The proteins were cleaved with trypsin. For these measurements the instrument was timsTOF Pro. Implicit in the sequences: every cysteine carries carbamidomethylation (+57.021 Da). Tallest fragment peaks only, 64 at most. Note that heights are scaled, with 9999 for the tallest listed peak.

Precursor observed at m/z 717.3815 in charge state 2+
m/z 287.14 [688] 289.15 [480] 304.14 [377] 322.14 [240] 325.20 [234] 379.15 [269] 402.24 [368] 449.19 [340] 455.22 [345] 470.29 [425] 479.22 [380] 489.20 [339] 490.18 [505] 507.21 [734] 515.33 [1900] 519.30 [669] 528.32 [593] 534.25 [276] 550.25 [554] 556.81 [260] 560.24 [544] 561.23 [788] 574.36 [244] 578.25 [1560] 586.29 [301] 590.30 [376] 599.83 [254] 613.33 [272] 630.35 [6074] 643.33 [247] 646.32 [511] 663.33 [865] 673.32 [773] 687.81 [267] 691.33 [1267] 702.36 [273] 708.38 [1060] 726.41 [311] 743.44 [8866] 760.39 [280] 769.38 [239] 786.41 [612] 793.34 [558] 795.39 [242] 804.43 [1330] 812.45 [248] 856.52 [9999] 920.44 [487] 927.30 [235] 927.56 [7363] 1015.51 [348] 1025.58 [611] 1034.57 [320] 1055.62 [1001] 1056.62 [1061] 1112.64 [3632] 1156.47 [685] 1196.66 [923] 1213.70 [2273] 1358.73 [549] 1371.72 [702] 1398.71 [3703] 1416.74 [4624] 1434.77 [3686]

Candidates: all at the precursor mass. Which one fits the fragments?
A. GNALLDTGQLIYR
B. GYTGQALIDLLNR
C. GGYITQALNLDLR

The peptide is GYTGQALIDLLNR (B).

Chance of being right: 99%
Labelled peaks: y(2) 289.15, b(3) 322.14, b(4) 379.15, y(3) 402.24, a(5) 479.22, b(5)-18 489.20, b(5)-17 490.18, b(5) 507.21, y(4) 515.33, y(9)-18^2 519.30, y(9)^2 528.32, y(10)^2 556.81, b(6)-18 560.24, b(6)-17 561.23, b(6) 578.25, y(5)-17 613.33, y(5) 630.35, b(7)-18 673.32, b(7) 691.33, parent-18^2 708.38, y(6)-17 726.41, y(6) 743.44, b(8)-18 786.41, b(8) 804.43, y(7) 856.52, y(8) 927.56, b(10)-17 1015.51, y(9) 1055.62, y(9)+i 1056.62, y(10) 1112.64, y(11)-17 1196.66, y(11) 1213.70, y(12)-18 1358.73